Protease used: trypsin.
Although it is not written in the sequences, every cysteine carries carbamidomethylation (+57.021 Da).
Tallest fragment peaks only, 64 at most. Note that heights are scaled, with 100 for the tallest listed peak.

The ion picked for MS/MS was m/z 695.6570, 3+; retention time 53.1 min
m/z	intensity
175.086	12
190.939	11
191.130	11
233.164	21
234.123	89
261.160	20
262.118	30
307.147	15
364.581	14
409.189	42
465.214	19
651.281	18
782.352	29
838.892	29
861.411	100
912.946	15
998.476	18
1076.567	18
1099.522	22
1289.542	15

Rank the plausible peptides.
NFFLFDMATHPIADASCK - 99%

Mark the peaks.
y2+ (307.147) | y4+ (465.214) | y6+ (651.281) | y8+ (861.411) | y9+ (998.476) | y10+ (1099.522) | y14++ (782.352) | y15++ (838.892) | b2+ (262.118) | b3+ (409.189) | a2+ (234.123) | internal-FL-CO (233.164) | internal-FL (261.160)

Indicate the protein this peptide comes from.
Vacuolar protein sorting-associated protein 74 (VPS74, Q06385), residues 200 to 217.

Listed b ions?
b2 and b3.

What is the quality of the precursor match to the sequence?
m/z (calc) = 695.6571; error = -0.2 ppm.